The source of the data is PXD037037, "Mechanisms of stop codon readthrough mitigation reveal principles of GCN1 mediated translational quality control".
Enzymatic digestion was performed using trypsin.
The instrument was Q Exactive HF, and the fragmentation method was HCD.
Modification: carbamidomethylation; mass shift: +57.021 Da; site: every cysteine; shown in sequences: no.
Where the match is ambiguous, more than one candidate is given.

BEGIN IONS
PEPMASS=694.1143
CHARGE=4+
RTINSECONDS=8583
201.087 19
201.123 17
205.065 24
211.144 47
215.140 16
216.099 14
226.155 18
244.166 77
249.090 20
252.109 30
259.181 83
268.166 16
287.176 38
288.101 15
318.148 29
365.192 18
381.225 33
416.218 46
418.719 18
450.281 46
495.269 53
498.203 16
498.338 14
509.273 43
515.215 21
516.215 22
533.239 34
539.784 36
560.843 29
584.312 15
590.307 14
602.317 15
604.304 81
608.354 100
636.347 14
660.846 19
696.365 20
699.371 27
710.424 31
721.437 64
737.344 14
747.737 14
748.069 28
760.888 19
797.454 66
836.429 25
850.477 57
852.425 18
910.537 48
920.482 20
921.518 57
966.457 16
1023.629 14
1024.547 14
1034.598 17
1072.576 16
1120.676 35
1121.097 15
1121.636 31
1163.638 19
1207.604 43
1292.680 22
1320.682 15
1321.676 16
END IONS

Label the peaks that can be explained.
226.155: y2-H2O; 244.166: y2; 318.148: b3; 365.192: int. LNH; 381.225: y3; 495.269: y4; 516.215: b5-NH3; 533.239: b5; 602.317: int. PYILD; 608.354: y5; 699.371: int. PPYILD; 721.437: y6; 747.737: y19^3; 748.069: y19^3 13C; 850.477: y7; 921.518: y8; 1034.598: y9; 1072.576: y18^2; 1121.097: y19^2; 1163.638: y10; 1292.680: y11; 1321.676: y23-H2O^2

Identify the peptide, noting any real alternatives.
1) LGM[Oxidation]TNPPYILDHLEEIAEILNHPK, 99%

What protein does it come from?
Threonylcarbamoyladenosine tRNA methylthiotransferase (Y92H12BL.1, Q8MXQ7, Caenorhabditis elegans), residues 151 to 174.